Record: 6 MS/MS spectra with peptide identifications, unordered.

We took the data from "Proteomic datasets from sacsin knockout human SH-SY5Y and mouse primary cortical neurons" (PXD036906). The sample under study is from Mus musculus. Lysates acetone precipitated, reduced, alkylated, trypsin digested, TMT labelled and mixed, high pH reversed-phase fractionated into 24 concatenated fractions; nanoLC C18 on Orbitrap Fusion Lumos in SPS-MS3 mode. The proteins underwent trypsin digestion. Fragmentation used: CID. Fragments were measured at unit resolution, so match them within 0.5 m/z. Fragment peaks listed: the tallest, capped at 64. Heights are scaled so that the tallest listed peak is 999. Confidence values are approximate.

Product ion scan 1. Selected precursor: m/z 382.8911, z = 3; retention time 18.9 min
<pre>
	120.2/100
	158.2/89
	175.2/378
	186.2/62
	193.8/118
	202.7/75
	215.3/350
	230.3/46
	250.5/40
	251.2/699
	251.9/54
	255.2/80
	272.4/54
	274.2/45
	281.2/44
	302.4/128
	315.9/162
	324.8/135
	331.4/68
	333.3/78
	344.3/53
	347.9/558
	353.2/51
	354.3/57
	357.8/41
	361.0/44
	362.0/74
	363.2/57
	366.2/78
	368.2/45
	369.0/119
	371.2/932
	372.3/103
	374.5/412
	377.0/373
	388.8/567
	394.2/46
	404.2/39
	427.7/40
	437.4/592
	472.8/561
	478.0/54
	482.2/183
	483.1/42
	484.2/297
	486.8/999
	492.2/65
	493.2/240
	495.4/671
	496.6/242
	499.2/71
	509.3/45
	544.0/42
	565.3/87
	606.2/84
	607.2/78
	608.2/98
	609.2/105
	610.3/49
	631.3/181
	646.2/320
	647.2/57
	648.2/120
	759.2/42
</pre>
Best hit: (+229.16)-RDFQPVR (confidence 99%)
Formula: C48[13C]4H84N15[15N]O13; Protein: Calcium-transporting ATPase (Atp2b3, Q0VF55); Neutral mass: 1145.651 Da
Peaks accounted for:
<pre>
	120.2/100 (F immonium)
	158.2/89 (y1-NH3)
	175.2/378 (y1)
	186.2/62 (n/a)
	193.8/118 (b1^2)
	202.7/75 (n/a)
	215.3/350 (n/a)
	230.3/46 (n/a)
	250.5/40 (n/a)
	251.2/699 (b2^2)
	251.9/54 (n/a)
	255.2/80 (n/a)
	272.4/54 (n/a)
	274.2/45 (y2)
	281.2/44 (n/a)
	302.4/128 (n/a)
	315.9/162 (n/a)
	324.8/135 (b3^2)
	331.4/68 (n/a)
	333.3/78 (n/a)
	344.3/53 (n/a)
	347.9/558 (n/a)
	353.2/51 (y3-H2O)
	354.3/57 (n/a)
	357.8/41 (n/a)
	361.0/44 (n/a)
	362.0/74 (n/a)
	363.2/57 (n/a)
	366.2/78 (n/a)
	368.2/45 (n/a)
	369.0/119 (n/a)
	371.2/932 (y3)
	372.3/103 (y3 M+1)
	374.5/412 (n/a)
	377.0/373 (precursor-H2O^3)
	388.8/567 (b4^2)
	394.2/46 (n/a)
	404.2/39 (n/a)
	427.7/40 (n/a)
	437.4/592 (b5^2)
	472.8/561 (n/a)
	478.0/54 (n/a)
	482.2/183 (y4-NH3)
	483.1/42 (y4-NH3 M+1)
	484.2/297 (b2-NH3)
	486.8/999 (b6^2)
	492.2/65 (n/a)
	493.2/240 (n/a)
	495.4/671 (n/a)
	496.6/242 (n/a)
	499.2/71 (y4)
	509.3/45 (n/a)
	544.0/42 (n/a)
	565.3/87 (n/a)
	606.2/84 (n/a)
	607.2/78 (n/a)
	608.2/98 (n/a)
	609.2/105 (n/a)
	610.3/49 (n/a)
	631.3/181 (b3-NH3)
	646.2/320 (y5)
	647.2/57 (y5 M+1)
	648.2/120 (b3)
	759.2/42 (n/a)
</pre>

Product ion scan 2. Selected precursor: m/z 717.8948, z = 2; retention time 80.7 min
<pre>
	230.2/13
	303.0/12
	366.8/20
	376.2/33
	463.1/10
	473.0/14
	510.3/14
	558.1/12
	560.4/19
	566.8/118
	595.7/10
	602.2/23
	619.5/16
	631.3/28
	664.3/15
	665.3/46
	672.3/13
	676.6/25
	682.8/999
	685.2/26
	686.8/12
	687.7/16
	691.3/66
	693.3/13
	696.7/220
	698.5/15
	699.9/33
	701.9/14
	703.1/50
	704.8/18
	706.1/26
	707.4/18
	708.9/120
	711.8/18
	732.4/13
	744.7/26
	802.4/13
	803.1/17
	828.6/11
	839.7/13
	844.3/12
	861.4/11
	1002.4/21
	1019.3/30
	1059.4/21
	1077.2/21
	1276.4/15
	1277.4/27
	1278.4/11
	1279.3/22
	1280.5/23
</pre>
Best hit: (+42.01)-MEIGTEISRK(+229.16) (confidence 99%)
Formula: C58[13C]4H108N15[15N]O20S; Neutral mass: 1433.775 Da
Peaks accounted for:
<pre>
	230.2/13 (n/a)
	303.0/12 (n/a)
	366.8/20 (n/a)
	376.2/33 (y1)
	463.1/10 (n/a)
	473.0/14 (n/a)
	510.3/14 (n/a)
	558.1/12 (n/a)
	560.4/19 (n/a)
	566.8/118 (y8^2)
	595.7/10 (n/a)
	602.2/23 (y3-NH3)
	619.5/16 (n/a)
	631.3/28 (y9^2)
	664.3/15 (n/a)
	665.3/46 (n/a)
	672.3/13 (n/a)
	676.6/25 (n/a)
	682.8/999 (n/a)
	685.2/26 (b6-H2O)
	686.8/12 (n/a)
	687.7/16 (n/a)
	691.3/66 (n/a)
	693.3/13 (n/a)
	696.7/220 (n/a)
	698.5/15 (n/a)
	699.9/33 (n/a)
	701.9/14 (n/a)
	703.1/50 (b6)
	704.8/18 (n/a)
	706.1/26 (n/a)
	707.4/18 (n/a)
	708.9/120 (precursor-H2O^2)
	711.8/18 (n/a)
	732.4/13 (n/a)
	744.7/26 (n/a)
	802.4/13 (n/a)
	803.1/17 (n/a)
	828.6/11 (n/a)
	839.7/13 (n/a)
	844.3/12 (n/a)
	861.4/11 (n/a)
	1002.4/21 (y7-NH3)
	1019.3/30 (y7)
	1059.4/21 (b9)
	1077.2/21 (n/a)
	1276.4/15 (n/a)
	1277.4/27 (n/a)
	1278.4/11 (n/a)
	1279.3/22 (n/a)
	1280.5/23 (n/a)
</pre>

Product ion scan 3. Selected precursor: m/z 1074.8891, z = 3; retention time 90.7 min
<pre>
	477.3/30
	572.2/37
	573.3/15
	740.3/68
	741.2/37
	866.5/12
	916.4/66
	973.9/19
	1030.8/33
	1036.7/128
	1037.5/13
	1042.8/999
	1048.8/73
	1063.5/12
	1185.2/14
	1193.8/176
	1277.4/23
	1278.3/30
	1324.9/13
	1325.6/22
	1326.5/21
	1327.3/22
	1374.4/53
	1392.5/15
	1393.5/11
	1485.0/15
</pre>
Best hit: (+229.16)-LGGDVS(+79.97)PTQIDVSQFGSFK(+229.16)EDTK(+229.16) (confidence 85%) or (+229.16)-LGGDVSPT(+79.97)QIDVSQFGSFK(+229.16)EDTK(+229.16) (confidence 5%)
Formula: C131[13C]12H228N30[15N]3O48P; Protein: Microtubule-associated protein 1B (Map1b, P14873); Neutral mass: 3221.645 Da
Peaks accounted for, assuming the first:
<pre>
	477.3/30 (y2)
	572.2/37 (b4)
	573.3/15 (b4 M+1)
	740.3/68 (b6-H3PO4)
	741.2/37 (b6-H3PO4 M+1)
	866.5/12 (n/a)
	916.4/66 (y12^2)
	973.9/19 (n/a)
	1030.8/33 (n/a)
	1036.7/128 (b8)
	1037.5/13 (b8 M+1)
	1042.8/999 (n/a)
	1048.8/73 (n/a)
	1063.5/12 (n/a)
	1185.2/14 (n/a)
	1193.8/176 (n/a)
	1277.4/23 (n/a)
	1278.3/30 (n/a)
	1324.9/13 (n/a)
	1325.6/22 (n/a)
	1326.5/21 (n/a)
	1327.3/22 (n/a)
	1374.4/53 (n/a)
	1392.5/15 (b11)
	1393.5/11 (n/a)
	1485.0/15 (n/a)
</pre>

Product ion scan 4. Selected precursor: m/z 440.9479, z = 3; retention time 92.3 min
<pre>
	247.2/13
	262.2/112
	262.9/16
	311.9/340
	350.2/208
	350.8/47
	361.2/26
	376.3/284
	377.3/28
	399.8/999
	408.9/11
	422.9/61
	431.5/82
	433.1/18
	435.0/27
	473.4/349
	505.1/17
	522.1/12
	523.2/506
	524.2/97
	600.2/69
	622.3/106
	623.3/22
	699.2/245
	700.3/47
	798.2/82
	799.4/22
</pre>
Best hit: (+229.16)-AGEIVVFK(+229.16) (confidence 99%)
Formula: C57[13C]8H107N11[15N]2O15; Protein: Signal peptidase complex catalytic subunit SEC11C (Sec11c, Q9D8V7); Neutral mass: 1319.822 Da
Peaks accounted for:
<pre>
	247.2/13 (n/a)
	262.2/112 (y2^2)
	262.9/16 (n/a)
	311.9/340 (y3^2)
	350.2/208 (b5^2)
	350.8/47 (n/a)
	361.2/26 (y4^2)
	376.3/284 (y1)
	377.3/28 (y1 M+1)
	399.8/999 (b6^2)
	408.9/11 (n/a)
	422.9/61 (n/a)
	431.5/82 (n/a)
	433.1/18 (n/a)
	435.0/27 (precursor-H2O^3)
	473.4/349 (b7^2)
	505.1/17 (n/a)
	522.1/12 (n/a)
	523.2/506 (y2)
	524.2/97 (y2 M+1)
	600.2/69 (b4)
	622.3/106 (y3)
	623.3/22 (y3 M+1)
	699.2/245 (b5)
	700.3/47 (b5 M+1)
	798.2/82 (b6)
	799.4/22 (b6 M+1)
</pre>

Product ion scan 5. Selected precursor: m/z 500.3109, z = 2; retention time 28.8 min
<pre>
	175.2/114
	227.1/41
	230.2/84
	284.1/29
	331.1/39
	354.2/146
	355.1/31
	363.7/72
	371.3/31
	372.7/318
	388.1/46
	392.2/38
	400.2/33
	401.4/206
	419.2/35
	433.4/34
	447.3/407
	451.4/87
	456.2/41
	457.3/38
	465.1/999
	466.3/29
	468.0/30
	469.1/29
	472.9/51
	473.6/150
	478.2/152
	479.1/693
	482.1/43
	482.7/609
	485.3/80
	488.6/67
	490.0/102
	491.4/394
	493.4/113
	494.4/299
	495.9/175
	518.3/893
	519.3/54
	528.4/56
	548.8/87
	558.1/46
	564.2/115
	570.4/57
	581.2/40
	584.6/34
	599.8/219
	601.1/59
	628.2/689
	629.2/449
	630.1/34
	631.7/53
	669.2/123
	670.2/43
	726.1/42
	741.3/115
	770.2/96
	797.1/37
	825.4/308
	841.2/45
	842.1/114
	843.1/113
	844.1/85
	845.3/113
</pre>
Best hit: (+229.16)-TGLGAPVR (confidence 90%)
Formula: C41[13C]4H79N12[15N]O12; Protein: Pumilio homolog 2 (Pum2, Q80U58); Neutral mass: 998.607 Da
Peaks accounted for:
<pre>
	175.2/114 (y1)
	227.1/41 (n/a)
	230.2/84 (n/a)
	284.1/29 (n/a)
	331.1/39 (b1)
	354.2/146 (n/a)
	355.1/31 (n/a)
	363.7/72 (n/a)
	371.3/31 (y3)
	372.7/318 (n/a)
	388.1/46 (b2)
	392.2/38 (n/a)
	400.2/33 (n/a)
	401.4/206 (n/a)
	419.2/35 (n/a)
	433.4/34 (n/a)
	447.3/407 (n/a)
	451.4/87 (n/a)
	456.2/41 (n/a)
	457.3/38 (n/a)
	465.1/999 (n/a)
	466.3/29 (n/a)
	468.0/30 (n/a)
	469.1/29 (n/a)
	472.9/51 (n/a)
	473.6/150 (n/a)
	478.2/152 (n/a)
	479.1/693 (n/a)
	482.1/43 (y5-NH3)
	482.7/609 (n/a)
	485.3/80 (n/a)
	488.6/67 (n/a)
	490.0/102 (n/a)
	491.4/394 (precursor-H2O^2)
	493.4/113 (n/a)
	494.4/299 (n/a)
	495.9/175 (n/a)
	518.3/893 (n/a)
	519.3/54 (n/a)
	528.4/56 (n/a)
	548.8/87 (n/a)
	558.1/46 (b4)
	564.2/115 (n/a)
	570.4/57 (n/a)
	581.2/40 (n/a)
	584.6/34 (n/a)
	599.8/219 (n/a)
	601.1/59 (n/a)
	628.2/689 (n/a)
	629.2/449 (n/a)
	630.1/34 (n/a)
	631.7/53 (n/a)
	669.2/123 (y7)
	670.2/43 (y7 M+1)
	726.1/42 (n/a)
	741.3/115 (n/a)
	770.2/96 (n/a)
	797.1/37 (n/a)
	825.4/308 (b7)
	841.2/45 (n/a)
	842.1/114 (n/a)
	843.1/113 (n/a)
	844.1/85 (n/a)
	845.3/113 (n/a)
</pre>

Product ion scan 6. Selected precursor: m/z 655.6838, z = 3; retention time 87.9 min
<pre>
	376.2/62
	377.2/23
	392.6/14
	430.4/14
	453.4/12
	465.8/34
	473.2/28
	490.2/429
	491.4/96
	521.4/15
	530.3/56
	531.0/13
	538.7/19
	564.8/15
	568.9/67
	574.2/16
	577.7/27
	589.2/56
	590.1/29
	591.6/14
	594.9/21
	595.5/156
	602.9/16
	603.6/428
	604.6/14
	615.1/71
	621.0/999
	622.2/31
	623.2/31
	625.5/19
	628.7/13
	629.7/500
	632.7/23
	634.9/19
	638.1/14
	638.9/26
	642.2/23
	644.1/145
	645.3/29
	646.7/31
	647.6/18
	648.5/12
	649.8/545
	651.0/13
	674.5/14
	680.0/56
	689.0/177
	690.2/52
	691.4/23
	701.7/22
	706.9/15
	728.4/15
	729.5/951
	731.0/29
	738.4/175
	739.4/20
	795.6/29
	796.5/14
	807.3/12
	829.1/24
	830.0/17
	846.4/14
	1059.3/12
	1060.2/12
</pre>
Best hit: (+229.16)-ADGLC(+57.02)LAESETVNK(+229.16) (confidence 90%)
Formula: C77[13C]8H143N19[15N]2O29S; Protein: Ankyrin repeat and LEM domain-containing protein 2 (Ankle2, Q6P1H6); Neutral mass: 1964.030 Da
Peaks accounted for:
<pre>
	376.2/62 (y1)
	377.2/23 (y1 M+1)
	392.6/14 (n/a)
	430.4/14 (n/a)
	453.4/12 (n/a)
	465.8/34 (b7^2)
	473.2/28 (n/a)
	490.2/429 (y2)
	491.4/96 (y2 M+1)
	521.4/15 (n/a)
	530.3/56 (b8^2)
	531.0/13 (n/a)
	538.7/19 (n/a)
	564.8/15 (n/a)
	568.9/67 (n/a)
	574.2/16 (n/a)
	577.7/27 (n/a)
	589.2/56 (y3)
	590.1/29 (n/a)
	591.6/14 (n/a)
	594.9/21 (n/a)
	595.5/156 (n/a)
	602.9/16 (n/a)
	603.6/428 (n/a)
	604.6/14 (n/a)
	615.1/71 (n/a)
	621.0/999 (n/a)
	622.2/31 (n/a)
	623.2/31 (n/a)
	625.5/19 (n/a)
	628.7/13 (n/a)
	629.7/500 (n/a)
	632.7/23 (n/a)
	634.9/19 (n/a)
	638.1/14 (n/a)
	638.9/26 (n/a)
	642.2/23 (n/a)
	644.1/145 (n/a)
	645.3/29 (n/a)
	646.7/31 (n/a)
	647.6/18 (n/a)
	648.5/12 (n/a)
	649.8/545 (precursor-H2O^3)
	651.0/13 (n/a)
	674.5/14 (n/a)
	680.0/56 (n/a)
	689.0/177 (b11^2)
	690.2/52 (n/a)
	691.4/23 (n/a)
	701.7/22 (n/a)
	706.9/15 (n/a)
	728.4/15 (n/a)
	729.5/951 (b12-H2O^2)
	731.0/29 (n/a)
	738.4/175 (b12^2)
	739.4/20 (n/a)
	795.6/29 (n/a)
	796.5/14 (n/a)
	807.3/12 (n/a)
	829.1/24 (n/a)
	830.0/17 (n/a)
	846.4/14 (n/a)
	1059.3/12 (n/a)
	1060.2/12 (n/a)
</pre>